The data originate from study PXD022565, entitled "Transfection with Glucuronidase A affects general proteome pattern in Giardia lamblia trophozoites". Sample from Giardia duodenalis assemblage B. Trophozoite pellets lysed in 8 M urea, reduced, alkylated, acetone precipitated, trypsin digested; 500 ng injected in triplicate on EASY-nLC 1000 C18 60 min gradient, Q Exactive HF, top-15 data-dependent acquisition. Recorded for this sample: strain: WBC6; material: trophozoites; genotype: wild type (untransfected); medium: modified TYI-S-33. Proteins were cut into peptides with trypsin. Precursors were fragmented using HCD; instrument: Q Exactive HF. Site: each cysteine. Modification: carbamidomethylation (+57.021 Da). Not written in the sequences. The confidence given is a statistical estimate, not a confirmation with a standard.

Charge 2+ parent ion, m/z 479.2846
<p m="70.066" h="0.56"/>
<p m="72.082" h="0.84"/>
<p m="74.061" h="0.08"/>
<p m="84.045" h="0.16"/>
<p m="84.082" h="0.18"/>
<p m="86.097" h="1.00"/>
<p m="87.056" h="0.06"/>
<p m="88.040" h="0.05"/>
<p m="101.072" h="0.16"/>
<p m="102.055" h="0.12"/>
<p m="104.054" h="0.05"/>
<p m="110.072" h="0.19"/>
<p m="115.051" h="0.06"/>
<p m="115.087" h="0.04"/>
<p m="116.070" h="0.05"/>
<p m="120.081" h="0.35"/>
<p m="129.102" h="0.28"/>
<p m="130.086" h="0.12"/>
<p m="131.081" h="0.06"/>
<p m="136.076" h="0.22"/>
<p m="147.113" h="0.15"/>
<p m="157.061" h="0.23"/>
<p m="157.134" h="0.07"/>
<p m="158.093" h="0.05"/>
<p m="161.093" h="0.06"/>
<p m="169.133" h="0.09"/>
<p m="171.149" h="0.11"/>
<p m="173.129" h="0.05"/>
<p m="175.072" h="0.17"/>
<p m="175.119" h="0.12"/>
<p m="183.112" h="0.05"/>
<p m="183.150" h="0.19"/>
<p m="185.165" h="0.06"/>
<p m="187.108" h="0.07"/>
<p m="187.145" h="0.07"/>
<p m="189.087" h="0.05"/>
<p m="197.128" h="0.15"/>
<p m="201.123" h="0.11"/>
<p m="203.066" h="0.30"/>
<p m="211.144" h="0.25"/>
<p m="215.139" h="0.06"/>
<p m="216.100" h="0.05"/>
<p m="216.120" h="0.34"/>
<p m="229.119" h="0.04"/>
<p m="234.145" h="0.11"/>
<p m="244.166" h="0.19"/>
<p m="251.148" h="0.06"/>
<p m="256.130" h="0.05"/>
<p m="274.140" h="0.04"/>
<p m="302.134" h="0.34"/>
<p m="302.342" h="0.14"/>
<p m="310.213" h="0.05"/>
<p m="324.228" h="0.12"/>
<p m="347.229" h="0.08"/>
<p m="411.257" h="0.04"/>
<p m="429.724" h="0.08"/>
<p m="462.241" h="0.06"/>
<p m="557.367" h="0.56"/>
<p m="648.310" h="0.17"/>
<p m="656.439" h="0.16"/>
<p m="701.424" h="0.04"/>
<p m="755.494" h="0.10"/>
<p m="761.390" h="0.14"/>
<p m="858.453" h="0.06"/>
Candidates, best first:
  SDVVPLISK	0.99
PTMs: none
Chemical formula: C43H76N10O14
Mass error: +0.4 ppm
Matched intensity: 59%
Bonds covered: 6 of 8
Measured neutral mass: 956.555 Da
Stretches of unproven order: S1-D2, P5-L6
Fragment annotation: 147.113 (y1) | 234.145 (y2) | 347.229 (y3) | 557.367 (y5) | 656.439 (y6) | 203.066 (b2) | 302.134 (b3) | 129.102 (y1-H2O) | 130.086 (y1-NH3) | 175.072 (a2) | 274.140 (a3) | 169.133 (int VP-CO) | 173.129 (int IS-CO) | 183.112 (int IS-H2O) | 183.150 (int PL-CO) | 197.128 (int VP) | 201.123 (int IS) | 211.144 (int PL) | 310.213 (int VPL) | 324.228 (int PLI) | 70.066 (imm P) | 72.082 (imm V) | 84.082 (imm K-NH3) | 86.097 (imm L/I) | 88.040 (imm D)